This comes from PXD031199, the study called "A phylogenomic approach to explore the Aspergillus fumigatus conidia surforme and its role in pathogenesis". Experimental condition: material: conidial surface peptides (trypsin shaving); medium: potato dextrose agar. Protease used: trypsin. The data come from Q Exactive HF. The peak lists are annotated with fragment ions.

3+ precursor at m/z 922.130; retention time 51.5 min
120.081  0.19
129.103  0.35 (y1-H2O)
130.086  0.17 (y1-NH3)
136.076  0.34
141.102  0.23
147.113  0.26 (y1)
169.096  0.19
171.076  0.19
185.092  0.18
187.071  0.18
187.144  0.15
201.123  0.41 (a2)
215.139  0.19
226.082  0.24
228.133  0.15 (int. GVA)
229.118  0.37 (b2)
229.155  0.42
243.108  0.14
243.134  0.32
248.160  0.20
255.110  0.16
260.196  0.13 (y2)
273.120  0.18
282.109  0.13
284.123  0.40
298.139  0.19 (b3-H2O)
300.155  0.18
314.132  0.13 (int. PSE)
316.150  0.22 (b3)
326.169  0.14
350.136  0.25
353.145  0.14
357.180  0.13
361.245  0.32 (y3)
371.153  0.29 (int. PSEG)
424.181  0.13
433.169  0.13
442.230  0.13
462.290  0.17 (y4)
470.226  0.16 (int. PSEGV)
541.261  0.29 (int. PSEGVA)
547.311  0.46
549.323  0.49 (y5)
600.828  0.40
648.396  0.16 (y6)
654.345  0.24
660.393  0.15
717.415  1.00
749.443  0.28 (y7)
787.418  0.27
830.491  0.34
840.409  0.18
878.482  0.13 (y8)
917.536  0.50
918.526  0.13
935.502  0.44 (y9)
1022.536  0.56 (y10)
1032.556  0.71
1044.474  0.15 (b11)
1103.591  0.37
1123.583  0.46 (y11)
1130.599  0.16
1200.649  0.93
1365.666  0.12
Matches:
1. VESTSPSEGVAIIENQTSGQ[Deamidated]TVSTTLK, probability 0.98
Modified residues: deamidation on Q20
Chemical formula: C115H194N30O48
Backbone bonds with an ion: 14 of 26
From protein: Aspergillopepsin, putaitve (AFUA_7G01200, Q4WAG2)
Residues: 168-194
Observed mass: 2763.368 Da